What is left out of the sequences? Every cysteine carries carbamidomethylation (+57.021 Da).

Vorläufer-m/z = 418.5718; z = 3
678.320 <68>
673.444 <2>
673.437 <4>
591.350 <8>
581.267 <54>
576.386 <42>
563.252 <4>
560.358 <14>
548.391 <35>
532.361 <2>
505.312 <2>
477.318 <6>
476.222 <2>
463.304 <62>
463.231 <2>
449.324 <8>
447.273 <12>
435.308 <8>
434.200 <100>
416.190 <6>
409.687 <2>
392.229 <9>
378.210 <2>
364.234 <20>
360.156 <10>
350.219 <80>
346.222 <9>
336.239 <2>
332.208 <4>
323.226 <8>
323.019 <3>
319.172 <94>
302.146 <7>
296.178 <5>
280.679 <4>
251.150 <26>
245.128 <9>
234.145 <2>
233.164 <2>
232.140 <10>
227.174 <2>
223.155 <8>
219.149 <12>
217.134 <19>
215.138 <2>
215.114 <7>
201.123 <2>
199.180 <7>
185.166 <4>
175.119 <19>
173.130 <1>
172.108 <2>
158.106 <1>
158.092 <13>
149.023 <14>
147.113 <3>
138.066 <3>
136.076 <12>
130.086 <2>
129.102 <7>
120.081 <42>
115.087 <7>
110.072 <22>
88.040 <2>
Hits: {"VLHLIPFDSGR": "confident, 99%"}
Modifications: none
Elemental formula: C58H92N16O15
Theoretical neutral mass: 1252.6928 Da
Precursor error: +0.6 ppm
Bonds covered: 8 of 10
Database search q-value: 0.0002
Organism: Sordaria macrospora
Precursor neutral mass: 1252.694 Da
Order not fixed by the main ion series: V1-H3
Ions assigned: 88.040 Imm-D, 110.072 Imm-H, 120.081 Imm-F, 158.092 y1-17, 175.119 y1, 185.166 a2, 199.180 int LI-28, 215.114 y2-17, 217.134 int PF-28, 223.155 int LH-28, 227.174 int LI, 232.140 y2, 245.128 int PF, 251.150 int LH, 302.146 y3-17, 319.172 y3, 332.208 b3-18, 350.219 b3, 360.156 int PFD, 364.234 int LHL, 416.190 y4-18, 434.200 y4, 435.308 a4, 463.304 b4, 477.318 int LHLI, 548.391 a5, 563.252 y5-18, 576.386 b5, 581.267 y5, 673.437 b6, 678.320 y6

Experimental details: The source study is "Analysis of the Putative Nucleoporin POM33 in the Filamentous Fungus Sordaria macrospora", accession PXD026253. Species sampled: Sordaria macrospora. Conditions of this sample: material: mycelium; medium: biomalt maize medium (BMM), liquid; time: 3 days growth; extract: anti-TagRFP-T pulldown, in-gel tryptic digest. Digestion was done with trypsin. The measurements were made on Q Exactive HF. Charge deconvolution was applied to those fragments whose charge was readable.